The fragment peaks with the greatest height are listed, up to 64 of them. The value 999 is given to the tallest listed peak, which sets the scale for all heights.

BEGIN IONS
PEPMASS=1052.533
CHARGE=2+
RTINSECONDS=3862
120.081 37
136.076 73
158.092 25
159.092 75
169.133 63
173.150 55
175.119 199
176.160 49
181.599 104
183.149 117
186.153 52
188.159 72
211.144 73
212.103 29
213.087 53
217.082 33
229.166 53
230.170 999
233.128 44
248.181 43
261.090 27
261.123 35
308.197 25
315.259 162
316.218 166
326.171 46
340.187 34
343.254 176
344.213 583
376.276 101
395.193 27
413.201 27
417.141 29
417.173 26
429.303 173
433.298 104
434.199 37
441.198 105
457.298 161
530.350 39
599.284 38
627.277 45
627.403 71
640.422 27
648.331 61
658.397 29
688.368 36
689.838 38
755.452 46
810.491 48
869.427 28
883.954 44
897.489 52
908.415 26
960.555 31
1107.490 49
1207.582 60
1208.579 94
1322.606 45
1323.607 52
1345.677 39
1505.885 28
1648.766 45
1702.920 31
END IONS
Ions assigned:
175.119,y1 +R
434.199,y4 +SGD
648.331,y6 +TI
908.415,y8 +ME
1207.582,y10 +WI
1322.606,y11 +D
344.213,b1 +(tmt)-N
457.298,b2 +I
897.489,b6
158.092,y1-NH3
417.173,y4-NH3
316.218,a1
429.303,a2
326.171,internal-PID
417.141,internal-DDW
441.198,internal-PIDD
627.277,internal-PIDDW
159.092,W immonium
230.170,cleaved tag
1323.607,y11 13C
Proposed peptide: (tmt)-NIPIDDWIMETISGDR
Probability correct: 99%
Calculated mass: 2103.0509 Da
Bonds covered: 8 of 15
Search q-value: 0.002
Protein: Netrin receptor DCC (Dcc, Q63155)
Species: Rattus norvegicus
Observed mass: 2103.051 Da
Order not fixed by the main ion series: P3-D5, W7-I8, M9-E10, T11-I12, S13-D15

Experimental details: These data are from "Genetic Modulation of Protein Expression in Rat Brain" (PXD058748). The sample is from Rattus norvegicus. Conditions of this sample: material: whole brain. Protease for the digest: trypsin. Note that the data were acquired on Orbitrap Fusion with HCD fragmentation.